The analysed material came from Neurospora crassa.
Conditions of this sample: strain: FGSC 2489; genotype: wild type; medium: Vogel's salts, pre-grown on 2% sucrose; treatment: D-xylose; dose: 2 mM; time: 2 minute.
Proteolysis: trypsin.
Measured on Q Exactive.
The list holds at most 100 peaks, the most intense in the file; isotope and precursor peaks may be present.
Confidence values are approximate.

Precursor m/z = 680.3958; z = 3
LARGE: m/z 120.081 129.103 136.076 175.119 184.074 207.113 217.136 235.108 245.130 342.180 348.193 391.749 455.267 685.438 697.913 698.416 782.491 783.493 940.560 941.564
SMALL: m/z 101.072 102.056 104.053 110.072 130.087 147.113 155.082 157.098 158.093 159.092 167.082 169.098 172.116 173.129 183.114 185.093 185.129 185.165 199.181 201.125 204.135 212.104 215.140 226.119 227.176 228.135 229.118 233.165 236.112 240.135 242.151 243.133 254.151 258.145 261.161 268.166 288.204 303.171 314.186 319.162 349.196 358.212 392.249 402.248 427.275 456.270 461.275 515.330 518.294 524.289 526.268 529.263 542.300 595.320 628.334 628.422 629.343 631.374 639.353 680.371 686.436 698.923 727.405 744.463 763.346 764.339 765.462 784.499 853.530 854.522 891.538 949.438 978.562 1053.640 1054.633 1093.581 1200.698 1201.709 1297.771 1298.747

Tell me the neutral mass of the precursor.
Applying (m/z − 1.00728) × 3 yields 2038.166 Da.

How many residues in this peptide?
19 residues in total.

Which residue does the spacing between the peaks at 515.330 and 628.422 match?
Subtraction gives 113.092, which matches the residue mass of leucine or isoleucine (L/I) (113.084).

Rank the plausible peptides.
SFLLPSPPFISAPGLINLR
Match probability: 0.99

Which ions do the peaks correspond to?
175.12: y1
288.20: y2
402.25: y3
515.33: y4
628.42: y5
685.44: y6
782.49: y7
391.75: y7++
853.53: y8
940.56: y9
1053.64: y10
1200.70: y11
1297.77: y12
697.91: y13++
235.11: b2
348.19: b3
461.28: b4
158.09: y1-NH3
765.46: y7-NH3
207.11: a2
155.08: internal-PG
157.10: internal-PS-CO
167.08: internal-PS-H2O
169.10: internal-AP
173.13: internal-IS-CO
183.11: internal-IS-H2O
185.09: internal-PS
199.18: internal-LL-CO
201.13: internal-IS
217.14: internal-PF-CO
226.12: internal-APG
227.18: internal-LL
228.14: internal-IN
233.17: internal-FL-CO
245.13: internal-PF
261.16: internal-FL
268.17: internal-PGL
342.18: internal-PPF
358.21: internal-PFI
455.27: internal-PPFI
526.27: internal-PSPPF
542.30: internal-PPFIS
639.35: internal-PSPPFI
120.08: Imm-F
236.11: b2 isotope
349.20: b3 isotope
392.25: y7++ isotope
456.27: internal-PPFI isotope
686.44: y6 isotope
698.42: y13++ isotope
698.92: y13++ 2nd isotope
783.49: y7 isotope
784.50: y7 2nd isotope
941.56: y9 isotope
1201.71: y11 isotope

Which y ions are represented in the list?
y1, y2, y3, y4, y5, y6, y7, y8, y9, y10, y11, y12 and y13.

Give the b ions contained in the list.
b2, b3 and b4.

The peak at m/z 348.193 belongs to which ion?
At m/z 348.193: b3, corresponding to the first 3 residues (SFL), charge 1+.

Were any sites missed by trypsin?
None present.